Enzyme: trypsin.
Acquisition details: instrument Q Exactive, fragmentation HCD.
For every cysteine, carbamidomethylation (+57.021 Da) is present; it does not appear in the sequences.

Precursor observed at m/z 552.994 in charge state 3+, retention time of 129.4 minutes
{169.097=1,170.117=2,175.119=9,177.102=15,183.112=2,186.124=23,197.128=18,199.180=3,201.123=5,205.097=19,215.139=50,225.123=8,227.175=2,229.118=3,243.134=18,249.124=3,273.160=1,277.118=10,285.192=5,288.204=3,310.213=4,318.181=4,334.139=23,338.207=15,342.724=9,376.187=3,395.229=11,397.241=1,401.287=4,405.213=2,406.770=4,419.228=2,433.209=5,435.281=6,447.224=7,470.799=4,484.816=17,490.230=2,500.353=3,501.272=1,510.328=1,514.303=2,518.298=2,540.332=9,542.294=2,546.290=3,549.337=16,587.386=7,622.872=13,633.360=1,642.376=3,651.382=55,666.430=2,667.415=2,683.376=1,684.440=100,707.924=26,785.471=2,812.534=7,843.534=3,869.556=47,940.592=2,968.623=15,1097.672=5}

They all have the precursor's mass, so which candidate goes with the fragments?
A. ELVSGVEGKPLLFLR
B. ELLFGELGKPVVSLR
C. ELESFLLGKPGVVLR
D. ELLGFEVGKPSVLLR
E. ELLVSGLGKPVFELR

Best fit: D
Matches among the b and y ions: 4 for A, 9 for B, 4 for C, 19 for D and 5 for E.

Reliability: very high
Assignments: 684.440 (y(6)); 651.382 (y(12)++); 215.139 (a(2)); 869.556 (y(8)); 707.924 (y(13)++); 186.124 (internal GK); 334.139 (internal GFE); 205.097 (internal GF); 243.134 (b(2)); 484.816 (y(9)++); 549.337 (y(10)++); 968.623 (y(9)); 177.102 (internal GF-CO); 338.207 (b(3)-H2O); 622.872 (y(11)++); 395.229 (b(4)-H2O); 277.118 (internal FE); 342.724 (y(6)++); 540.332 (y(10)-H2O++); 175.119 (y(1)); 225.123 (b(2)-H2O); 812.534 (y(7)); 587.386 (y(5)); 447.224 (internal LGFE); 435.281 (y(8)++); 201.123 (internal EV-CO); 285.192 (y(5)-H2O++); 1097.672 (y(10)); 433.209 (internal GFEV); 401.287 (y(3)); 406.770 (y(7)++); 318.181 (internal LGF); 249.124 (internal FE-CO); 500.353 (y(4)); 199.180 (internal LL-CO); 376.187 (internal FEV); 229.118 (internal EV); 642.376 (y(12)-H2O++); 288.204 (y(2)); 666.430 (y(6)-H2O); 542.294 (b(5)-H2O); 667.415 (y(6)-NH3); 227.175 (internal LL); 510.328 (internal PSVLL)